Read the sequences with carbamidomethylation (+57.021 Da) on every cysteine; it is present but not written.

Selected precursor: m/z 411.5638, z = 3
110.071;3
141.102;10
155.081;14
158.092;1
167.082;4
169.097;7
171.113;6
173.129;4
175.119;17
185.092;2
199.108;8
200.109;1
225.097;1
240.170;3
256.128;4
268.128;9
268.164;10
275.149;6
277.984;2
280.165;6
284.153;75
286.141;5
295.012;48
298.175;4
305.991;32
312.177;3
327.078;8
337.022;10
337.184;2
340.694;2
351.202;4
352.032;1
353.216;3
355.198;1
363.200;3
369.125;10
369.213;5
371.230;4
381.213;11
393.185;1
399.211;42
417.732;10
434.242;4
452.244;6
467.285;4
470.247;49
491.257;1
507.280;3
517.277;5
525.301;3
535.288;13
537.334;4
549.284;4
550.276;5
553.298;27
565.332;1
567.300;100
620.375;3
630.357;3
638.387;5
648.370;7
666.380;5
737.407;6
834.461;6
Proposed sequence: TPSLPGLPASHR - 0.99
Modified residues: none
Elemental formula: C54H89N17O16
Theoretical neutral mass: 1231.6673 Da
Explained intensity: 75%
Bond coverage: 10 of 11
Source protein: Ventral anterior homeobox 2 (VAX2, Q9UIW0)
Position in protein: 204-215
Taxon: Homo sapiens
Order taken from the database: T1-P2
Fragment matches:
110.071;3 imm. H
141.102;10 int PA-CO
155.081;14 int PG
158.092;1 y1-NH3
167.082;4 int PS-H2O
169.097;7 int PA
171.113;6 a2
173.129;4 unassigned
175.119;17 y1
185.092;2 int PS
199.108;8 b2
200.109;1 y3++
225.097;1 int SH
240.170;3 unassigned
256.128;4 int PAS
268.128;9 b3-H2O
268.164;10 int LPG
275.149;6 y5-H2O++
277.984;2 unassigned
280.165;6 int PSL-H2O
284.153;75 y5++
286.141;5 b3
295.012;48 unassigned
298.175;4 int PSL
305.991;32 unassigned
312.177;3 y2
327.078;8 unassigned
337.022;10 unassigned
337.184;2 unassigned
340.694;2 y6++
351.202;4 unassigned
352.032;1 unassigned
353.216;3 unassigned
355.198;1 int SLPG
363.200;3 unassigned
369.125;10 unassigned
369.213;5 int LPAS
371.230;4 unassigned
381.213;11 b4-H2O
393.185;1 int PASH
399.211;42 y3
417.732;10 y8++
434.242;4 unassigned
452.244;6 unassigned
467.285;4 unassigned
470.247;49 y4
491.257;1 unassigned
507.280;3 unassigned
517.277;5 unassigned
525.301;3 a6
535.288;13 b6-H2O
537.334;4 unassigned
549.284;4 y5-H2O
550.276;5 y5-NH3
553.298;27 b6
565.332;1 int PSLPGL
567.300;100 y5
620.375;3 unassigned
630.357;3 unassigned
638.387;5 a7
648.370;7 b7-H2O
666.380;5 b7
737.407;6 y7
834.461;6 b9

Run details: The sample originates from Homo sapiens. Spectra were acquired by HCD fragmentation.